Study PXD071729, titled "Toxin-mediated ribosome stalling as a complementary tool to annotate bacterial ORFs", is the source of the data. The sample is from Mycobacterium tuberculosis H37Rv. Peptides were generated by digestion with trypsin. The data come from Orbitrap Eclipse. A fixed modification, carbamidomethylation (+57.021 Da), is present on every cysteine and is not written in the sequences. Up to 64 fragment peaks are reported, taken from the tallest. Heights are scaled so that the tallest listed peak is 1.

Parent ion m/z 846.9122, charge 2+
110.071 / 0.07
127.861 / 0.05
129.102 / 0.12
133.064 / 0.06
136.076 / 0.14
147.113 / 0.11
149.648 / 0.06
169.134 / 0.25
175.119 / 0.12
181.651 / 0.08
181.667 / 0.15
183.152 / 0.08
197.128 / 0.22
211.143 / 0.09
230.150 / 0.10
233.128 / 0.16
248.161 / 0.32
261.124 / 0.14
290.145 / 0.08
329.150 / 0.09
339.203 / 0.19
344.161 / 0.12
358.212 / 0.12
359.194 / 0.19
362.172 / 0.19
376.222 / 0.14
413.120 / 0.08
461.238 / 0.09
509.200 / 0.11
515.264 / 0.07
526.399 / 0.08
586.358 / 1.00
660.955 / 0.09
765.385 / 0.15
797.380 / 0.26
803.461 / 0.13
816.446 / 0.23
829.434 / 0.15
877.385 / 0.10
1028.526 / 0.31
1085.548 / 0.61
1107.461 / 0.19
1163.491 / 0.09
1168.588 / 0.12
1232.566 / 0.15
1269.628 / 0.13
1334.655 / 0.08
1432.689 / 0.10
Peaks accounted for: 129.102: y1-18; 136.076: imm Y; 147.113: y1; 169.134: a2; 197.128: b2; 211.143: int. PL; 230.150: y2-18; 233.128: int. PY-28; 248.161: y2; 261.124: int. PY; 339.203: int. PLQ; 344.161: int. PYT-18; 358.212: y3-18; 359.194: y3-17; 362.172: int. PYT; 376.222: y3; 461.238: b4; 586.358: y5; 797.380: y14^2; 816.446: y7; 877.385: b8; 1028.526: y9; 1085.548: y10; 1107.461: b10; 1168.588: y11-64; 1232.566: y11; 1269.628: y12-64; 1432.689: y13-64
Best hit: VPYTM[Oxidation]GPDTEPLQTK
Match confidence: very strong
Runners-up: n/a
Modified residues: oxidation on M5
Elemental formula: C74H117N17O26S
Share of listed intensity explained: 76%
Taxon: Mycobacterium tuberculosis